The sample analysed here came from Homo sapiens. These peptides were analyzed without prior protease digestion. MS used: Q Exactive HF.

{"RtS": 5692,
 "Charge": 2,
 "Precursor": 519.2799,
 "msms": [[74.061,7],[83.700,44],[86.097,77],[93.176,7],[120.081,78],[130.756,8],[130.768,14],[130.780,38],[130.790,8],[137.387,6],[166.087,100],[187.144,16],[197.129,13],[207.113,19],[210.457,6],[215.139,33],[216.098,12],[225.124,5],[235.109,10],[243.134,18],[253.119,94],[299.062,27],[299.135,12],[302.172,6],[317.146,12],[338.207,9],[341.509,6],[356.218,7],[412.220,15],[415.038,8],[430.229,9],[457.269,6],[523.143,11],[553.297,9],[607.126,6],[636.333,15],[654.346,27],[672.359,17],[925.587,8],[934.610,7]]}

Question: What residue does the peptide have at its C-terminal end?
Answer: Phenylalanine, i.e. F.

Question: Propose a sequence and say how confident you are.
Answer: {"EIITNTLSF": "firm, 99%"}

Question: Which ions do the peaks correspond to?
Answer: imm T (74.061), imm L/I (86.097), imm F (120.081), y1+ (166.087), a2+ (215.139), internal-TN (216.098), b2-H2O+ (225.124), y2-H2O+ (235.109), b2+ (243.134), y2+ (253.119), internal-TNT-H2O (299.135), internal-TLS (302.172), internal-TNT (317.146), b3-H2O+ (338.207), b3+ (356.218), internal-ITNT (430.229), b4+ (457.269), b5-H2O+ (553.297), b6-H2O+ (654.346), b6+ (672.359)

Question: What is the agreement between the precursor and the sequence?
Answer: The theoretical value, m/z 519.2793, yields a relative error of +1.1 ppm.